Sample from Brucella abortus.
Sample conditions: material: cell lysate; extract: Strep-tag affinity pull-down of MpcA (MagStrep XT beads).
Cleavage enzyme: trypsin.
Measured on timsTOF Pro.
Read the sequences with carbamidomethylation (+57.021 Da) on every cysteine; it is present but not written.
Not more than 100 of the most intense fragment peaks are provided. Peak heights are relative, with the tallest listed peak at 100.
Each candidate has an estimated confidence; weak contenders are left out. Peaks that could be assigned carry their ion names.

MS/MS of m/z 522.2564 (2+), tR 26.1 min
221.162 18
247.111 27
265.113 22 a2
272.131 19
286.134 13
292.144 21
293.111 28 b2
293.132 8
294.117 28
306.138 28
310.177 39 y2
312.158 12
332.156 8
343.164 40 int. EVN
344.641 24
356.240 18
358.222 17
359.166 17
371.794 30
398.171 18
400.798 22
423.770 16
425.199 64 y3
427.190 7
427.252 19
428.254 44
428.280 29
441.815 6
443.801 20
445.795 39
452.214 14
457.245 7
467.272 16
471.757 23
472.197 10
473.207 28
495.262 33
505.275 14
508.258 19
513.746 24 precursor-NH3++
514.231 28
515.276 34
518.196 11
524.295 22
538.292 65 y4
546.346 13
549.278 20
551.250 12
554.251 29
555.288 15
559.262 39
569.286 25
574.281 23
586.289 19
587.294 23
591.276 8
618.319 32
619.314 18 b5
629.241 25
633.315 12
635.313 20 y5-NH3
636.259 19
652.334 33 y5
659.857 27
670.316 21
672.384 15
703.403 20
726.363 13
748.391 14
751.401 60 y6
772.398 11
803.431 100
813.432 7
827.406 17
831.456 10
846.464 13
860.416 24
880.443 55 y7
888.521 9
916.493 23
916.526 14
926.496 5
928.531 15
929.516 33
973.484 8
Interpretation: YEVNIDYK (firm)
PTMs: none; Calculated mass: 1042.4971 Da; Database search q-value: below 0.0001; Protein's organism: Brucella abortus; Observed mass: 1042.498 Da; Order taken from the database: Y7-K8